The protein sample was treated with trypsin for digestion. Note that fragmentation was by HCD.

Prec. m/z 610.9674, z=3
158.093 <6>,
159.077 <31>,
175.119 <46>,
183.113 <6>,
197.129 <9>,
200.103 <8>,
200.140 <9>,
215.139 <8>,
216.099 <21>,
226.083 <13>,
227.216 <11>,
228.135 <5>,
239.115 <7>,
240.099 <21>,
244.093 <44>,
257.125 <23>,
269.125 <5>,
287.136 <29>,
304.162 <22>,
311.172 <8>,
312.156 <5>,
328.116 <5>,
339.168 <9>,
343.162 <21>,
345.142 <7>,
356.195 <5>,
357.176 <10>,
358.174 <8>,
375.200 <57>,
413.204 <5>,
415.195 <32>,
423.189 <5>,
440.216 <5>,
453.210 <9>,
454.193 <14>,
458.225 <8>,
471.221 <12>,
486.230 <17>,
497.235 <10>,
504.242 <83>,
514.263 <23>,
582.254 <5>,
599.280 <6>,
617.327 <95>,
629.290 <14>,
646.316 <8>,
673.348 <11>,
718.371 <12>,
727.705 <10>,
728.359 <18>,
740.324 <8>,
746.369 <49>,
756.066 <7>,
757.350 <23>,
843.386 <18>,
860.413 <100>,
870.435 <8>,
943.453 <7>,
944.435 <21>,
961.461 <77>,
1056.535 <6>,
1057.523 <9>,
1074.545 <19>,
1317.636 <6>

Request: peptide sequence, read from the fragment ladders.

Precursor (3+) at m/z 610.9674: neutral mass 1829.880 Da.

Stepping through the y ions from the C-terminus, beginning from water plus a proton (19.018):
y1 175.119: +156.101 = R
y2 304.162: +129.043 = E
y3 375.200: +71.038 = A
y4 504.242: +129.042 = tentatively E
y5 617.327: +113.085 = L/I
y6 746.369: +129.042 = E
y7 860.413: +114.044 = N
y8 961.461: +101.048 = T
y9 1074.545: +113.084 = L/I
y11 1317.636: +243.091 = maybe D + Q, or E + N, or G + W; order not shown
Gap between the last y ion and the whole peptide (MH+): 513.25 = a gap of unknown composition

b-ion ladder, read starting at the N-terminus, from a single proton (1.007):
b2 159.077: +158.070 = maybe A + S, or G + T; order not shown
b3 287.136: +128.059 = Q
b4 415.195: +128.059 = Q
b5 514.263: +99.068 = V
b6 629.290: +115.027 = D
b7 757.350: +128.060 = Q
b8 870.435: +113.085 = L/I

The steps fix {158.070}QQVDQLTNEL{129.042}AER, where a mass stands for residues that they leave open. Mass does not tell L from I, so L stands for either.

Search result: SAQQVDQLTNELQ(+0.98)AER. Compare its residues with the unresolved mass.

158.070 = SA (calculated 158.069)
129.042 = Q(+0.98) (calculated 129.043)
Peptide mass: 1829.876 Da (calculated).

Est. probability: 99%
Assignments:
m/z 158.093: y1-NH3
m/z 159.077: b2
m/z 175.119: y1
m/z 197.129: internal LT-H2O
m/z 200.103: internal AQ
m/z 200.140: internal QV-CO
m/z 215.139: internal LT
m/z 216.099: internal TN
m/z 228.135: internal QV
m/z 244.093: internal DQ
m/z 257.125: internal QQ
m/z 269.125: b3-H2O
m/z 287.136: b3
m/z 304.162: y2
m/z 343.162: internal QVD
m/z 345.142: internal TNE
m/z 356.195: internal QQV
m/z 357.176: internal DQL
m/z 358.174: y3-NH3
m/z 375.200: y3
m/z 415.195: b4
m/z 458.225: internal DQLT
m/z 471.221: internal QQVD
m/z 486.230: y4-H2O
m/z 497.235: b5-NH3
m/z 504.242: y4
m/z 514.263: b5
m/z 617.327: y5
m/z 629.290: b6
m/z 728.359: y6-H2O
m/z 740.324: b7-NH3
m/z 746.369: y6
m/z 757.350: b7
m/z 843.386: y7-NH3
m/z 860.413: y7
m/z 870.435: b8
m/z 943.453: y8-H2O
m/z 944.435: y8-NH3
m/z 961.461: y8
m/z 1056.535: y9-H2O
m/z 1057.523: y9-NH3
m/z 1074.545: y9
m/z 1317.636: y11